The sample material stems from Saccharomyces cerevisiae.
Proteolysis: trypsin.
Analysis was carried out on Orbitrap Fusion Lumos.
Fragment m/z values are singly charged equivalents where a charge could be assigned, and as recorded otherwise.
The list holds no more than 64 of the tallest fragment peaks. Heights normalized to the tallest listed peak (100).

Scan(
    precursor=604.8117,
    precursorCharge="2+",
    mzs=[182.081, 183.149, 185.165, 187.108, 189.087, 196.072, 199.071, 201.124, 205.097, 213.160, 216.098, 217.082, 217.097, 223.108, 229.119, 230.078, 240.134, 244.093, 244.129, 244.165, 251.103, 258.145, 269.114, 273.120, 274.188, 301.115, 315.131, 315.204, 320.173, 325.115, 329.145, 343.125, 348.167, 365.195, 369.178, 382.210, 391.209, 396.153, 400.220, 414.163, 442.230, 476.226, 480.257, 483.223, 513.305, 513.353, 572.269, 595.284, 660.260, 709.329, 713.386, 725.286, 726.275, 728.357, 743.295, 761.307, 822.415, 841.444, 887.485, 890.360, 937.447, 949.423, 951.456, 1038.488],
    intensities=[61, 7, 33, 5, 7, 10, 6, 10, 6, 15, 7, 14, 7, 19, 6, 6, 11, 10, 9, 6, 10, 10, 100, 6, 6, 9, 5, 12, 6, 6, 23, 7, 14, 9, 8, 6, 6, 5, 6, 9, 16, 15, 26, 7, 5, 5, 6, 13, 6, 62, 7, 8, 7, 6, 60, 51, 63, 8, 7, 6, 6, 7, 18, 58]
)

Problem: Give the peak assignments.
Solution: 182.081: y1 +Y, 269.114: y2 +S, 213.160: b2 +IV, 442.230: b4 +ND, 713.386: b7 +VTA, 841.444: b9 +AG, 251.103: y2-H2O, 185.165: a2, 244.129: internal-TAA, 329.145: internal-VND

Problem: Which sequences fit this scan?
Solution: IVNDVTAAGVSY
Probability correct: 99%

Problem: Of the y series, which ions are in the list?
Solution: y1 and y2.

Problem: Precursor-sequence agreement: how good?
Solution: Computed m/z 604.8115, giving +0.3 ppm error.